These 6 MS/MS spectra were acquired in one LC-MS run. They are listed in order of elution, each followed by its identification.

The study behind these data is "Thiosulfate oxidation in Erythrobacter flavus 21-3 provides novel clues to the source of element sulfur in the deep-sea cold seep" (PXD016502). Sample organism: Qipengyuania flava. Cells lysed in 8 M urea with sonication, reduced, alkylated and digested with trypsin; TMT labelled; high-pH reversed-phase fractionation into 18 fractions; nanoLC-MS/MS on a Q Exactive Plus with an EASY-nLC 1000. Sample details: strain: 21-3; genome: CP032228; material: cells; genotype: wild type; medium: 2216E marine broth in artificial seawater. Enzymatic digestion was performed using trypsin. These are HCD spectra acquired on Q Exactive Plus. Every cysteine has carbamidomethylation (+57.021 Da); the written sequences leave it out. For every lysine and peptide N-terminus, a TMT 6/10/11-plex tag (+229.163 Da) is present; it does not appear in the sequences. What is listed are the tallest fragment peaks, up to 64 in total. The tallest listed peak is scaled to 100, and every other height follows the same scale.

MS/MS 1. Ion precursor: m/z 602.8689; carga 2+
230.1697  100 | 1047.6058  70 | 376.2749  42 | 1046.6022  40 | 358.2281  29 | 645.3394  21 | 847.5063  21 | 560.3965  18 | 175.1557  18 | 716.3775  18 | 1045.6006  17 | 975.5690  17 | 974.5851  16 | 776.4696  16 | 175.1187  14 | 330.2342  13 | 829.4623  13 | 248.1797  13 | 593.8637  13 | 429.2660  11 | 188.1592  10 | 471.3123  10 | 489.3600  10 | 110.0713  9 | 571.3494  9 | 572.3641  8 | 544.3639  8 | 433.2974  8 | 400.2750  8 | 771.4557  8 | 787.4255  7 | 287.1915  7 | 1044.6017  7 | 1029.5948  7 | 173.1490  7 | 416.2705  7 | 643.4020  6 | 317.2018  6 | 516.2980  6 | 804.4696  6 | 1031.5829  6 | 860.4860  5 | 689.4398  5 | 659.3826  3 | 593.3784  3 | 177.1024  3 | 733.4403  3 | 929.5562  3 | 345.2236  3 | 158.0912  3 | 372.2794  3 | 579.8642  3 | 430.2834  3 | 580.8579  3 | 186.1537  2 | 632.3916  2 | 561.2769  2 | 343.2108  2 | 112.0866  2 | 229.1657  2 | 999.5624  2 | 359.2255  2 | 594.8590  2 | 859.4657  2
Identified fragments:
376.2749	y1+ +K
489.3600	y2+ +I
560.3965	y3+ +A
689.4398	y4+ +E
345.2236	y4++
776.4696	y5+ +S
847.5063	y6+ +A
358.2281	b1+ +Q
429.2660	b2+ +A
516.2980	b3+ +S
645.3394	b4+ +E
716.3775	b5+ +A
829.4623	b6+ +I
330.2342	a1+
593.8637	precursor-H2O++
230.1697	cleaved tag
Ranking: {"QASEAIK": "very strong, 99%"}
Molecular formula: C47[13C]8H95N11[15N]2O16; Calculated mass: 1203.7229 Da; Intensity explained: 45%; Bonds covered: 6 of 6; Neutral mass: 1203.723 Da; Stretches of unproven order: none

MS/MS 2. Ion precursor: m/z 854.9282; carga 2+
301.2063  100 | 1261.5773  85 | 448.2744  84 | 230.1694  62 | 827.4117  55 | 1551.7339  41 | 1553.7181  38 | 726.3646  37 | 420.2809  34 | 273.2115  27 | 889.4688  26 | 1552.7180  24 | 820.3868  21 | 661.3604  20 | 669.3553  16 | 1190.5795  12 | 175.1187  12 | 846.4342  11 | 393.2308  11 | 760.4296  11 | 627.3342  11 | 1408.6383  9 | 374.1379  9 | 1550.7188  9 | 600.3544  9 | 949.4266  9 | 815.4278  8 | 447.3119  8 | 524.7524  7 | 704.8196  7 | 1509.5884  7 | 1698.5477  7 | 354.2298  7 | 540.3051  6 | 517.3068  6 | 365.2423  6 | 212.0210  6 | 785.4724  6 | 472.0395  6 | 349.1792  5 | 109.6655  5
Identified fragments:
175.1187	y1+ +R
349.1792	y3+ +SS
661.3604	y7+
760.4296	y8+ +V
889.4688	y9+ +E
1261.5773	y12+ +PCD
1408.6383	y13+ +F
704.8196	y13++
301.2063	b1+ +A
448.2744	b2+ +F
820.3868	b5+ +PCD
949.4266	b6+ +E
1190.5795	b9+ +VAA
273.2115	a1+
420.2809	a2+
230.1694	cleaved tag
Ranking: {"AFPCDEVAAVASSR": "very strong, 99%"}
Molecular formula: C70[13C]4H118N19[15N]O24S; Calculated mass: 1707.8453 Da; Intensity explained: 60%; Bonds covered: 8 of 13; Neutral mass: 1707.842 Da; Stretches of unproven order: P3-D5, V10-A11

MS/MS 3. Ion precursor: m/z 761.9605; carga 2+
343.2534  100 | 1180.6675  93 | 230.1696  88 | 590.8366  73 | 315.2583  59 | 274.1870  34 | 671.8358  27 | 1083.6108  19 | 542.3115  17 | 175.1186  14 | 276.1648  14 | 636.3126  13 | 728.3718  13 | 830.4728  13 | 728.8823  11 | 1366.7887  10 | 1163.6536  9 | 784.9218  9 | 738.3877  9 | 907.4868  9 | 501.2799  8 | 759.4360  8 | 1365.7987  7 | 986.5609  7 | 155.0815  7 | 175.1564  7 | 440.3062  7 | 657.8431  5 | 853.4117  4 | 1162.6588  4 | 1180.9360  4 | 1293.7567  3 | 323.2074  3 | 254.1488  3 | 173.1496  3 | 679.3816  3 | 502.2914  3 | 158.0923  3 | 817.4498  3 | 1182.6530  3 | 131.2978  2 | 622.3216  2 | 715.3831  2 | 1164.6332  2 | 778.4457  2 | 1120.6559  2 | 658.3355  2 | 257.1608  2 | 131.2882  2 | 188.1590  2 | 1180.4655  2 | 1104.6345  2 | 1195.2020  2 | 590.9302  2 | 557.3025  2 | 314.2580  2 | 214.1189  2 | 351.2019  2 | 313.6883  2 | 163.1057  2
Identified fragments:
175.1186	y1+ +R
274.1870	y2+ +V
759.4360	y7+
830.4728	y8+ +A
986.5609	y10+ +GV
1083.6108	y11+ +P
542.3115	y11++
1180.6675	y12+ +P
590.8366	y12++
343.2534	b1+ +L
440.3062	b2+ +P
158.0923	y1-NH3+
257.1608	y2-NH3+
1162.6588	y12-H2O+
315.2583	a1+
155.0815	int(PG)
254.1488	int(PGV)
351.2019	int(PPGV)
230.1696	cleaved tag
Ranking: {"LPPGVAGTVVEVR": "very strong, 99%"}
Molecular formula: C66[13C]4H120N17[15N]O19; Calculated mass: 1521.9082 Da; Intensity explained: 72%; Bonds covered: 7 of 12; Neutral mass: 1521.906 Da; Stretches of unproven order: G4-V5, G7-E11

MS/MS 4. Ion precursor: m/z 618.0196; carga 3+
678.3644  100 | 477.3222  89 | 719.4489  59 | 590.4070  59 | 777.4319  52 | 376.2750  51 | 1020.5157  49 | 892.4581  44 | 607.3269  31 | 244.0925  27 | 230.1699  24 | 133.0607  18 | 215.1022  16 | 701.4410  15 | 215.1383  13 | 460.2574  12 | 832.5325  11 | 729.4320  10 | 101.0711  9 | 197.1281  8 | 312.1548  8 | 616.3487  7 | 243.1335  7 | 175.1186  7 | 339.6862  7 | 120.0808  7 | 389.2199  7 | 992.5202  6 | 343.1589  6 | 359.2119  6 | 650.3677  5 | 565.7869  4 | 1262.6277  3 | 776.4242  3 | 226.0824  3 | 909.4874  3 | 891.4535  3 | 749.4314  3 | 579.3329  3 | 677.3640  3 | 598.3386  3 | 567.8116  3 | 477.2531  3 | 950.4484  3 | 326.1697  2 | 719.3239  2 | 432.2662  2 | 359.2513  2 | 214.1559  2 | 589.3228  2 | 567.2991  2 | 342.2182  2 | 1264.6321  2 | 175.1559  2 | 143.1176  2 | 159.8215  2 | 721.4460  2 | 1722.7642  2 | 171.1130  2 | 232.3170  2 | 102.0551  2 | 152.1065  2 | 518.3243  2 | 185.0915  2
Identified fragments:
376.2750	y1+ +K
477.3222	y2+ +T
590.4070	y3+ +I
719.4489	y4+ +E
832.5325	y5+ +I
359.2119	b1+ +E
460.2574	b2+ +T
607.3269	b3+ +F
678.3644	b4+ +A
777.4319	b5+ +V
892.4581	b6+ +D
1020.5157	b7+ +Q
359.2513	y1-NH3+
701.4410	y4-H2O+
589.3228	b3-H2O+
432.2662	a2+
579.3329	a3+
650.3677	a4+
992.5202	a7+
143.1176	int(AV-CO)
171.1130	int(AV)
197.1281	int(IT-H2O)
215.1022	int(VD)
215.1383	int(IT)
243.1335	int(IE)
244.0925	int(DQ)
343.1589	int(VDQ)
101.0711	immonium Q
102.0551	immonium E
120.0808	immonium F
230.1699	cleaved tag
Ranking: {"ETFAVDQIEITK": "very strong, 99%"}
Molecular formula: C78[13C]8H140N16[15N]2O26; Calculated mass: 1851.0395 Da; Intensity explained: 85%; Bonds covered: 11 of 11; Neutral mass: 1851.037 Da; Stretches of unproven order: none

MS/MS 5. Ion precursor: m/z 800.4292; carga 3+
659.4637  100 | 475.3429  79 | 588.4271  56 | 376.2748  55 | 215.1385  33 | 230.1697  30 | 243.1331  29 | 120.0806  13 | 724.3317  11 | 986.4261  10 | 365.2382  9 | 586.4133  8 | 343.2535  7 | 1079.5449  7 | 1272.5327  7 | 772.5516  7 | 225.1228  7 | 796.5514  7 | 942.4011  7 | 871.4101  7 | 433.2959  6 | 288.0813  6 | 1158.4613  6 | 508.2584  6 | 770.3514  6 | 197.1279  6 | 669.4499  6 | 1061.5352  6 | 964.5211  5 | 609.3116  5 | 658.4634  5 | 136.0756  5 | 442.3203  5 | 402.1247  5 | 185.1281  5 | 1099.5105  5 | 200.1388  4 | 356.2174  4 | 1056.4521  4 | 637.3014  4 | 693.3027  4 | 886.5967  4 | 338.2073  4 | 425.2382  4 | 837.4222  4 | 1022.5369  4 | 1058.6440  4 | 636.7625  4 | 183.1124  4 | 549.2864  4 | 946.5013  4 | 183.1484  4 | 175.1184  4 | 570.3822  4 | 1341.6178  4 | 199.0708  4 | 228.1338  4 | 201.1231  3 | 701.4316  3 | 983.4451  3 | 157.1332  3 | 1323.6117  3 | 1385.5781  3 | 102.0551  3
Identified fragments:
376.2748	y1+ +K
475.3429	y2+ +V
588.4271	y3+ +I
659.4637	y4+ +A
772.5516	y5+ +I
886.5967	y6+ +N
1058.6440	y8+ +GD
964.5211	b6+
1079.5449	b7+ +D
946.5013	b6-H2O+
1061.5352	b7-H2O+
1323.6117	b9-H2O+
157.1332	int(IA-CO)
183.1124	int(LS-H2O)
185.1281	int(IA)
200.1388	int(NI-CO)
201.1231	int(LS)
228.1338	int(NI)
288.0813	int(DGD)
402.1247	int(DGDN)
102.0551	immonium E
120.0806	immonium F
136.0756	immonium Y
230.1697	cleaved tag
Ranking: {"ELLSEYDFDGDNIAIVK": "very strong, 99%"}
Molecular formula: C103[13C]8H173N21[15N]2O35; Calculated mass: 2398.2674 Da; Intensity explained: 61%; Bonds covered: 9 of 16; Neutral mass: 2398.266 Da; Stretches of unproven order: E1-Y6, F8-D9, G10-D11

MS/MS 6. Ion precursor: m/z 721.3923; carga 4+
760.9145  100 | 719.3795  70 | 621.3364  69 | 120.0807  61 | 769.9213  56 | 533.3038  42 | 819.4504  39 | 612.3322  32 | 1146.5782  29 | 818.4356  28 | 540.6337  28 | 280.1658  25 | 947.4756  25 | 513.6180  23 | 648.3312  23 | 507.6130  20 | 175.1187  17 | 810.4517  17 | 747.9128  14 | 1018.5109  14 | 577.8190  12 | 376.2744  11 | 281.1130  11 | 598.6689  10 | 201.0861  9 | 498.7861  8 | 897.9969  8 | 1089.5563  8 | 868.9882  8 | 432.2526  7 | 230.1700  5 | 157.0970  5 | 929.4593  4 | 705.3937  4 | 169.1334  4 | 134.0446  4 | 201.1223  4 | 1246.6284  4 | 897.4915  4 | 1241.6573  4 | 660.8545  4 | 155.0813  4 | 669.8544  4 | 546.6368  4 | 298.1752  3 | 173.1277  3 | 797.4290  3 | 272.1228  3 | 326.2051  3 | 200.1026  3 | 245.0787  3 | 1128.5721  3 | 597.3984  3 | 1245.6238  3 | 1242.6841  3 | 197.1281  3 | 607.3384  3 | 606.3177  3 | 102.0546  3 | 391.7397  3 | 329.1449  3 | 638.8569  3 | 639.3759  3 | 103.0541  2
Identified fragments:
175.1187	y1+ +R
432.2526	y4+ +GTV
533.3038	y5+ +T
648.3312	y6+ +D
719.3795	y7+ +A
818.4356	y8+ +V
947.4756	y9+ +E
1018.5109	y10+ +A
1089.5563	y11+ +A
1146.5782	y12+ +G
1245.6238	y13+ +V
391.7397	b5++
498.7861	b7++ +VD
577.8190	b9++ +SA
1241.6573	b10+ +S
621.3364	b10++
669.8544	b11++ +P
769.9213	b13++ +VT
819.4504	b14++ +V
868.9882	b15++ +V
897.4915	b16++ +G
929.4593	y9-H2O+
1128.5721	y12-H2O+
612.3322	b10-H2O++
660.8545	b11-H2O++
760.9145	b13-H2O++
810.4517	b14-H2O++
157.0970	int(VG)
169.1334	int(PV-CO)
173.1277	int(VT-CO)
197.1281	int(PV)
200.1026	int(GAA)
201.0861	int(AE)
201.1223	int(VT)
272.1228	int(AAE)
280.1658	int(PVT-H2O)
298.1752	int(PVT)
329.1449	int(GAAE)
102.0546	immonium E
230.1700	cleaved tag
897.9969	b16++ isotope
1246.6284	y13+ isotope
Ranking: {"IARPDVDSASPVTVVGAAEVADTGTVR": "very strong, 99%"}
Molecular formula: C120[13C]4H209N34[15N]O43; Calculated mass: 2881.5348 Da; Intensity explained: 76%; Bonds covered: 17 of 26; Neutral mass: 2881.540 Da; Stretches of unproven order: I1-D5, V6-D7, S8-A9, V12-T13, G24-V26